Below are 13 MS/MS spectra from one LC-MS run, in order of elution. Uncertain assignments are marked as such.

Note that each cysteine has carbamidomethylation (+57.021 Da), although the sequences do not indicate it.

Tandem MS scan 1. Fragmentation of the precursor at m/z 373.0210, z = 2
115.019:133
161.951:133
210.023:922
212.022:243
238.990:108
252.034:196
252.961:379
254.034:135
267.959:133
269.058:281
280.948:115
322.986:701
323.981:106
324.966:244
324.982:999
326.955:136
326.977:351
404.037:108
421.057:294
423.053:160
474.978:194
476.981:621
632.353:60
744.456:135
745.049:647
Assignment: no confident match

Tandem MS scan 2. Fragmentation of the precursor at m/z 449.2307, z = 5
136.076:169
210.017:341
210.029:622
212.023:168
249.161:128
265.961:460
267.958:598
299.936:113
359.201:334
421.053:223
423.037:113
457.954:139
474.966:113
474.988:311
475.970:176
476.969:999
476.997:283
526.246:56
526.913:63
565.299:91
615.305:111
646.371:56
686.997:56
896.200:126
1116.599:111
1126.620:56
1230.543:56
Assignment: no reliable match

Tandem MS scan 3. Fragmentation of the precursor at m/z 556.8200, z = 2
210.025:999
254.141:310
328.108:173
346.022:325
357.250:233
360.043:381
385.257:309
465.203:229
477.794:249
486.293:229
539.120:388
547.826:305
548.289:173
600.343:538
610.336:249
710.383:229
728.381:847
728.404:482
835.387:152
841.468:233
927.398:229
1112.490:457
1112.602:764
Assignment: GTLIQNPLEK
P(correct): 90%
Modifications: none
Molecular formula: C49H85N13O16
Calculated mass: 1111.6237 Da
Bond coverage: 4 of 9
Order taken from the database: G1-L3, P7-K10
Ions assigned:
y4 486.293
y5 600.343
y6 728.404
y7 841.468
y6-H2O 710.383

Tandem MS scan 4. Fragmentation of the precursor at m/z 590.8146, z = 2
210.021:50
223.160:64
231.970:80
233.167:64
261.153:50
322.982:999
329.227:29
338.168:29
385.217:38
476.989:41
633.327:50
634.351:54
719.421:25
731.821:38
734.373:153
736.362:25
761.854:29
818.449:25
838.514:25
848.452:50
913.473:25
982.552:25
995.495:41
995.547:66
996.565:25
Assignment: FSLVWTWNK
P(correct): 40%
Ions assigned:
y2 261.153
b5 633.327
b6 734.373

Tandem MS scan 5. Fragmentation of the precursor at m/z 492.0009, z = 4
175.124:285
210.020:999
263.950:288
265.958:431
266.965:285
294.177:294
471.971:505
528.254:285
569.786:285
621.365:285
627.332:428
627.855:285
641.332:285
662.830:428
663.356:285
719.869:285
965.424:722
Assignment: not identified

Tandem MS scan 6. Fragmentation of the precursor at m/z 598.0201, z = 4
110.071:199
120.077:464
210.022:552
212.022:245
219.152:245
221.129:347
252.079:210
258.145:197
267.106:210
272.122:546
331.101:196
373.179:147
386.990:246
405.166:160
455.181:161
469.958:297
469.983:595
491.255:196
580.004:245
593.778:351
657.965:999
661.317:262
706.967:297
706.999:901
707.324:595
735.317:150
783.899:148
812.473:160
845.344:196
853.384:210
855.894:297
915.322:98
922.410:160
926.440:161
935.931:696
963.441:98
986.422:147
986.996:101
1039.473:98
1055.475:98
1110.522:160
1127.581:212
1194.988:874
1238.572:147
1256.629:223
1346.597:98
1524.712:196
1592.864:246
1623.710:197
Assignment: unidentified

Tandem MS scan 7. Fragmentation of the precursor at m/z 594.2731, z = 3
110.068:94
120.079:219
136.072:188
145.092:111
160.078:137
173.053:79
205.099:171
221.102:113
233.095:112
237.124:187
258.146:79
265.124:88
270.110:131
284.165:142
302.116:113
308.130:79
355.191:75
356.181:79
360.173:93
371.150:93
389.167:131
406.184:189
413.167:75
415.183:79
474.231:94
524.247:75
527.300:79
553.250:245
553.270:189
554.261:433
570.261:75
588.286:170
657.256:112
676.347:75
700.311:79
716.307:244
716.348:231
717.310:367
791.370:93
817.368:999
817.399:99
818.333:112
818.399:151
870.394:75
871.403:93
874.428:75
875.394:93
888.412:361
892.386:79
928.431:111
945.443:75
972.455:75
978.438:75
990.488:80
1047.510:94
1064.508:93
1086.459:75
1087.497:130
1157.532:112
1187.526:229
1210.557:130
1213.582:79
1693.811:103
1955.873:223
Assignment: no peptide assigned

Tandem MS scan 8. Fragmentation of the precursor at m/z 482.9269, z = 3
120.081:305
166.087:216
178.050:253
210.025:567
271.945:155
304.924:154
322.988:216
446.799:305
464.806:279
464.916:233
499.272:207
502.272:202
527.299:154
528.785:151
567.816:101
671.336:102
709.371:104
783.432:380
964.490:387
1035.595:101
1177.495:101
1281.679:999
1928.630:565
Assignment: no peptide assigned

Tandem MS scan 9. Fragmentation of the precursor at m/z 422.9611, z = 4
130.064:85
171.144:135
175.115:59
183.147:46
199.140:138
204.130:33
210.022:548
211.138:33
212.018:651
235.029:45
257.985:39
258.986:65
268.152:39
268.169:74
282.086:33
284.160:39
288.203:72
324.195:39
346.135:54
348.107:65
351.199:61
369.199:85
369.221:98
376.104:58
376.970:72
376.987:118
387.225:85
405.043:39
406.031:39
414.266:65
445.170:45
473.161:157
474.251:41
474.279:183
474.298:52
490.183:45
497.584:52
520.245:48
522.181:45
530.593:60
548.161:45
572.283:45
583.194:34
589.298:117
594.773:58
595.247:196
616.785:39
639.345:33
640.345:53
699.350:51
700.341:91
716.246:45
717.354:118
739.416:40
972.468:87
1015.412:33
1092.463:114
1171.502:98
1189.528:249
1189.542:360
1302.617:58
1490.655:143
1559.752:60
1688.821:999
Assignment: unknown

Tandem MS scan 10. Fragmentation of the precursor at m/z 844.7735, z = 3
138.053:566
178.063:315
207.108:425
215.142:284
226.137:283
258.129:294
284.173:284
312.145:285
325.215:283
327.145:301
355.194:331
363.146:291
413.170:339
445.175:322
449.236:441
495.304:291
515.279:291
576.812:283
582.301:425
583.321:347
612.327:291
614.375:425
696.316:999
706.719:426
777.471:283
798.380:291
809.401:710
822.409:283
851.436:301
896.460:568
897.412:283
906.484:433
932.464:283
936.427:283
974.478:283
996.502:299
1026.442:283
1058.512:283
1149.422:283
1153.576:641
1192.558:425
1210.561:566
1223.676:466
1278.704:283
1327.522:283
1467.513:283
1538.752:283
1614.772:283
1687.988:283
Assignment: unidentified

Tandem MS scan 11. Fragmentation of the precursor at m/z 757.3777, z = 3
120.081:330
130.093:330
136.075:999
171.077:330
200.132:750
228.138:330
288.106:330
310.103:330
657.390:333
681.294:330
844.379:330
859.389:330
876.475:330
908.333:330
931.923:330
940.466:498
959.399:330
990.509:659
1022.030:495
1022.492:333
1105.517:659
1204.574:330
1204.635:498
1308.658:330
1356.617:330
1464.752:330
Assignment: NLYQSEAFLVDFRDPEQAK
P(correct): 90%
Modifications: none
Molecular formula: C102H152N26O33
Calculated mass: 2269.1015 Da
Bond coverage: 6 of 18
Order taken from the database: N1-L2, Q4-A7, F8-L9, F12-K19
Ions assigned:
y8 990.509
y9 1105.517
y10 1204.574
y12 1464.752
y16 2+ 940.466
b2 228.138
imm(F) 120.081
imm(Y) 136.075

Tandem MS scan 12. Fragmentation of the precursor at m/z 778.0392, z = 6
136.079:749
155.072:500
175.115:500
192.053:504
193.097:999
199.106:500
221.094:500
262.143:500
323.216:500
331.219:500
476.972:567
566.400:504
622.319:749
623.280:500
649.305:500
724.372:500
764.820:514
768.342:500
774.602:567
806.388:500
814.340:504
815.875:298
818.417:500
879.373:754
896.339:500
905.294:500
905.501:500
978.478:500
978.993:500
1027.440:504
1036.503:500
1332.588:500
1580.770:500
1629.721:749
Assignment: no peptide assigned

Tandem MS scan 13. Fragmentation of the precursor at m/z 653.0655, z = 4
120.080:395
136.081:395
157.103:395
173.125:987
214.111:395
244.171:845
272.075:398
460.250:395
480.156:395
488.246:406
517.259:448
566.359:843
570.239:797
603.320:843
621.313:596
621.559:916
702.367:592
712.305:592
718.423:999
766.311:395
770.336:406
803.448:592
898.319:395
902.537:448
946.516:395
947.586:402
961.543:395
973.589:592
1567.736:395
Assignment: unknown

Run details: Enzyme: trypsin.